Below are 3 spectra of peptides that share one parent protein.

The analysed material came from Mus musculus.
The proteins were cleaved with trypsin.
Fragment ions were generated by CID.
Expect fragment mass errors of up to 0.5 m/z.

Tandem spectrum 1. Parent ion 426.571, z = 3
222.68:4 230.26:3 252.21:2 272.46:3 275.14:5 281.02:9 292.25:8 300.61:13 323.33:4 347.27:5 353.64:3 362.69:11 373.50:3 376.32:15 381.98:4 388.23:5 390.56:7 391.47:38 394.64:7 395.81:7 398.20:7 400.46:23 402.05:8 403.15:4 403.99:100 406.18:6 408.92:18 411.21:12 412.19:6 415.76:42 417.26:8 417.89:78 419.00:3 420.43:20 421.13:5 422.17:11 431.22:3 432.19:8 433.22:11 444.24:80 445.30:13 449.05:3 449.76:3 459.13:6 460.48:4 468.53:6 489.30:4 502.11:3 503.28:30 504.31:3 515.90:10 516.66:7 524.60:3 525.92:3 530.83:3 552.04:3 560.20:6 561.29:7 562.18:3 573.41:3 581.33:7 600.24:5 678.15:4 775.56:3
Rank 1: (tmt)-LC(cam)PPHPTAR
Assignment confidence: 0.99
Next best: none found
Peak annotations:
222.68 4 unassigned
230.26 3 unassigned
252.21 2 unassigned
272.46 3 unassigned
275.14 5 unassigned
281.02 9 unassigned
292.25 8 unassigned
300.61 13 unassigned
323.33 4 unassigned
347.27 5 y3
353.64 3 unassigned
362.69 11 unassigned
373.50 3 unassigned
376.32 15 unassigned
381.98 4 unassigned
388.23 5 unassigned
390.56 7 unassigned
391.47 38 unassigned
394.64 7 unassigned
395.81 7 unassigned
398.20 7 unassigned
400.46 23 unassigned
402.05 8 unassigned
403.15 4 unassigned
403.99 100 unassigned
406.18 6 unassigned
408.92 18 b5-H2O++
411.21 12 unassigned
412.19 6 unassigned
415.76 42 unassigned
417.26 8 unassigned
417.89 78 b5++
419.00 3 unassigned
420.43 20 unassigned
421.13 5 unassigned
422.17 11 unassigned
431.22 3 unassigned
432.19 8 unassigned
433.22 11 unassigned
444.24 80 y4
445.30 13 y4 iso1
449.05 3 unassigned
449.76 3 unassigned
459.13 6 unassigned
460.48 4 unassigned
468.53 6 unassigned
489.30 4 unassigned
502.11 3 unassigned
503.28 30 b2
504.31 3 b2 iso1
515.90 10 unassigned
516.66 7 unassigned
524.60 3 unassigned
525.92 3 unassigned
530.83 3 unassigned
552.04 3 unassigned
560.20 6 unassigned
561.29 7 unassigned
562.18 3 unassigned
573.41 3 unassigned
581.33 7 y5
600.24 5 b3
678.15 4 unassigned
775.56 3 y7

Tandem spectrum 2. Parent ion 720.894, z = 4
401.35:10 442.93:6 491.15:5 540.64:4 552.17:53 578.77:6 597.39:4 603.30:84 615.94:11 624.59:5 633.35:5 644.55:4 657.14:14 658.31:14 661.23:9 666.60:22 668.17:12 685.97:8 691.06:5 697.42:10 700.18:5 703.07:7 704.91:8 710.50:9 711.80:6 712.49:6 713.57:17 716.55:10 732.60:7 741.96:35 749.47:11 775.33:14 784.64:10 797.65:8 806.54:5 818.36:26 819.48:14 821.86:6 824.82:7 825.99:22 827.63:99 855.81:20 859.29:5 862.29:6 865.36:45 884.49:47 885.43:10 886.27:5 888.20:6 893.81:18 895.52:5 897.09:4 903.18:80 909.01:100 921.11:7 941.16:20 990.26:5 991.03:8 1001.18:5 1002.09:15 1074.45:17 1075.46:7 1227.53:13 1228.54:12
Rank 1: (tmt)-SSSLGNSPDRGPLRPFVPEQELLR
Assignment confidence: 0.99
Next best: none found
Peak annotations:
401.35 10 y3
442.93 6 unassigned
491.15 5 b3
540.64 4 unassigned
552.17 53 b14+++
578.77 6 unassigned
597.39 4 unassigned
603.30 84 y15+++
615.94 11 b10++
624.59 5 unassigned
633.35 5 unassigned
644.55 4 unassigned
657.14 14 unassigned
658.31 14 y5
661.23 9 b5
666.60 22 b17+++
668.17 12 unassigned
685.97 8 unassigned
691.06 5 unassigned
697.42 10 unassigned
700.18 5 unassigned
703.07 7 unassigned
704.91 8 unassigned
710.50 9 unassigned
711.80 6 unassigned
712.49 6 unassigned
713.57 17 unassigned
716.55 10 p-H2O++++
732.60 7 unassigned
741.96 35 b19+++
749.47 11 b13++
775.33 14 b6
784.64 10 b20+++
797.65 8 y13++ or y21+++
806.54 5 unassigned
818.36 26 b14-H2O++
819.48 14 unassigned
821.86 6 unassigned
824.82 7 unassigned
825.99 22 y14++
827.63 99 b14++
855.81 20 unassigned
859.29 5 unassigned
862.29 6 b7
865.36 45 b22+++
884.49 47 y7
885.43 10 y7 iso1
886.27 5 unassigned
888.20 6 unassigned
893.81 18 unassigned
895.52 5 unassigned
897.09 4 unassigned
903.18 80 unassigned
909.01 100 unassigned
921.11 7 unassigned
941.16 20 unassigned
990.26 5 unassigned
991.03 8 unassigned
1001.18 5 unassigned
1002.09 15 unassigned
1074.45 17 b9
1075.46 7 b9 iso1
1227.53 13 y10
1228.54 12 y10 iso1

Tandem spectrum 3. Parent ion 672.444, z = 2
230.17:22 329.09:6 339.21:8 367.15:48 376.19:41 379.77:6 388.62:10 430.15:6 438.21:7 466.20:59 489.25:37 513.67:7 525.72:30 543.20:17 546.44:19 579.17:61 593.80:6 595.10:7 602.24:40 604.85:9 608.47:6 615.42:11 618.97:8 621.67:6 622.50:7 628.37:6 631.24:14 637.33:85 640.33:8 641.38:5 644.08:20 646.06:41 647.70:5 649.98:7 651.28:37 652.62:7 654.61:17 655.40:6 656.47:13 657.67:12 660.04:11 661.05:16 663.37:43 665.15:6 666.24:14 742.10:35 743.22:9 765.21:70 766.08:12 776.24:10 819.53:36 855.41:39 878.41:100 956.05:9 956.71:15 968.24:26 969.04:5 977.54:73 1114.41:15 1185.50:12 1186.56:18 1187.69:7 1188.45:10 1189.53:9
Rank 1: (tmt)-HVIYILK(tmt)
Assignment confidence: 0.99
Next best: none found
Peak annotations:
230.17 22 unassigned
329.09 6 unassigned
339.21 8 a1
367.15 48 b1
376.19 41 y1
379.77 6 unassigned
388.62 10 unassigned
430.15 6 unassigned
438.21 7 a2
466.20 59 b2
489.25 37 y2
513.67 7 unassigned
525.72 30 unassigned
543.20 17 unassigned
546.44 19 unassigned
579.17 61 b3
593.80 6 unassigned
595.10 7 unassigned
602.24 40 y3
604.85 9 unassigned
608.47 6 unassigned
615.42 11 unassigned
618.97 8 unassigned
621.67 6 unassigned
622.50 7 unassigned
628.37 6 unassigned
631.24 14 unassigned
637.33 85 unassigned
640.33 8 unassigned
641.38 5 unassigned
644.08 20 unassigned
646.06 41 unassigned
647.70 5 unassigned
649.98 7 unassigned
651.28 37 unassigned
652.62 7 unassigned
654.61 17 unassigned
655.40 6 unassigned
656.47 13 unassigned
657.67 12 unassigned
660.04 11 unassigned
661.05 16 unassigned
663.37 43 p-H2O++
665.15 6 unassigned
666.24 14 unassigned
742.10 35 b4
743.22 9 b4 iso1
765.21 70 y4
766.08 12 y4 iso1
776.24 10 unassigned
819.53 36 unassigned
855.41 39 b5
878.41 100 y5
956.05 9 unassigned
956.71 15 unassigned
968.24 26 b6
969.04 5 b6 iso1
977.54 73 y6
1114.41 15 unassigned
1185.50 12 unassigned
1186.56 18 unassigned
1187.69 7 unassigned
1188.45 10 unassigned
1189.53 9 unassigned

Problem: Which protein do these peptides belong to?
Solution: Alpha-tubulin N-acetyltransferase 1 (Atat1, Q8K341).

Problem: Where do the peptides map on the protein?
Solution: HVIYILK (75-81), SSSLGNSPDRGPLRPFVPEQELLR (270-293), LCPPHPTAR (297-305).

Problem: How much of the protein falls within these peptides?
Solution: They account for 40 of the protein's 421 residues (10%).